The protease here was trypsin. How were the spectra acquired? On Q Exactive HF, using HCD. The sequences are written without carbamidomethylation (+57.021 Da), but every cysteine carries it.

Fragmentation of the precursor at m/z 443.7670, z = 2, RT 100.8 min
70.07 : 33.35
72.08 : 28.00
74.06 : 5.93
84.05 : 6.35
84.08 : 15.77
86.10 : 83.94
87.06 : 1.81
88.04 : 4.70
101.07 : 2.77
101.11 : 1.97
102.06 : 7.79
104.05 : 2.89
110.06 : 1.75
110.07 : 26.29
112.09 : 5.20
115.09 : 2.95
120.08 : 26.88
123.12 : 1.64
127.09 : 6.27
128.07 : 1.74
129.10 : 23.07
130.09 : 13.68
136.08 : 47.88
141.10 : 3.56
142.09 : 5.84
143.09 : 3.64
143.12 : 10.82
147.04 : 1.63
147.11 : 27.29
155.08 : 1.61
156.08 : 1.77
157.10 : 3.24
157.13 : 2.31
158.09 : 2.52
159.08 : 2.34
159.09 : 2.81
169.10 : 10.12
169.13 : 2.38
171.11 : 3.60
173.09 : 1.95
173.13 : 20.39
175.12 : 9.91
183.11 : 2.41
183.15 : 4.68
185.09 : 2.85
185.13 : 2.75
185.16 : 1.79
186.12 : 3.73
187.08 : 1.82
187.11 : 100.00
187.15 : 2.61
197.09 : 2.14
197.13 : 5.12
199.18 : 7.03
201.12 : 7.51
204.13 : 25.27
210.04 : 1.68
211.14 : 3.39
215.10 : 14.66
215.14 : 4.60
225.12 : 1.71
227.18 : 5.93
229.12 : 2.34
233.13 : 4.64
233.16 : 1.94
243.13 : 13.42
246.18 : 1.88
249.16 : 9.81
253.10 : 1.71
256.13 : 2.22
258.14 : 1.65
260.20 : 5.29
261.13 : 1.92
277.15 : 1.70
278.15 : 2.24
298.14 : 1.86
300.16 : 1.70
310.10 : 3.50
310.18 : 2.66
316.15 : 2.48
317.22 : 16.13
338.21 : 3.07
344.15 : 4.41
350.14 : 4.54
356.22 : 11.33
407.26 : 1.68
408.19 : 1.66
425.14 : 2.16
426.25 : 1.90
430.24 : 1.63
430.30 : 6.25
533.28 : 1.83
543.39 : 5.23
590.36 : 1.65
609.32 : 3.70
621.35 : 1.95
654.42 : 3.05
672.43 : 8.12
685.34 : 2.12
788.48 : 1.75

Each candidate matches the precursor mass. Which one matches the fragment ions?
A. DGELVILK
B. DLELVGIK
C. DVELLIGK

DVELLIGK, option C.

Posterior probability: 99%
Peaks accounted for:
147.11  y1
204.13  y2
317.22  y3
430.30  y4
543.39  y5
672.43  y6
215.10  b2
344.15  b3
129.10  y1-H2O
130.09  y1-NH3
186.12  y2-H2O
654.42  y6-H2O
197.09  b2-H2O
88.04  a1
187.11  a2
316.15  a3
143.12  int IG-CO
171.11  int IG
199.18  int LL-CO
201.12  int VE-CO
215.14  int EL-CO
225.12  int EL-H2O
227.18  int LL
229.12  int VE
243.13  int EL
338.21  int ELL-H2O
356.22  int ELL
72.08  imm(V)
84.05  imm(E-H2O)
84.08  imm(K-NH3)
86.10  imm(L/I)
101.11  imm(K)
102.06  imm(E)